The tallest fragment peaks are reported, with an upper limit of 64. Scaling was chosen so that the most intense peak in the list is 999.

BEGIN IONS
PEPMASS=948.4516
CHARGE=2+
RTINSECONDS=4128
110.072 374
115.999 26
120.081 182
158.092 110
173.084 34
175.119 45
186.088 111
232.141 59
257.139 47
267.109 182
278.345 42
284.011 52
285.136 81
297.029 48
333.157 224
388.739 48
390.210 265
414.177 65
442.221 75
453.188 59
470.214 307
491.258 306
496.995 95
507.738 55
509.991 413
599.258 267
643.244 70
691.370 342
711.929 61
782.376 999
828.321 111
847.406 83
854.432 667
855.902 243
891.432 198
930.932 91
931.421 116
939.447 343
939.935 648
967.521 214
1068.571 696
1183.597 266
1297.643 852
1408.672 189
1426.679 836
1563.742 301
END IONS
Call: NAFHENDTIYSLTSAGR - likely, 70% or NAFHQ(+0.98)NDTIYSLTSAGR - unlikely, 20%
Ions assigned, taking the likeliest candidate:
m/z 110.072: immonium H
m/z 120.081: immonium F
m/z 158.092: a2
m/z 175.119: y1
m/z 186.088: b2
m/z 232.141: y2
m/z 257.139: internal FH-CO
m/z 267.109: internal HE
m/z 285.136: internal FH
m/z 333.157: b3
m/z 390.210: y4
m/z 414.177: internal FHE
m/z 442.221: a4
m/z 453.188: b4-NH3
m/z 470.214: b4
m/z 491.258: y5
m/z 599.258: b5
m/z 691.370: y7
m/z 782.376: y14^2
m/z 828.321: b7
m/z 854.432: y8
m/z 855.902: y15^2
m/z 891.432: y16^2
m/z 939.447: precursor-H2O^2
m/z 939.935: precursor-NH3^2
m/z 967.521: y9
m/z 1068.571: y10
m/z 1183.597: y11
m/z 1297.643: y12
m/z 1408.672: y13-H2O
m/z 1426.679: y13
m/z 1563.742: y14

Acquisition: The sample originates from Homo sapiens. Digestion of the proteins employed trypsin. Peptide fragmentation: HCD.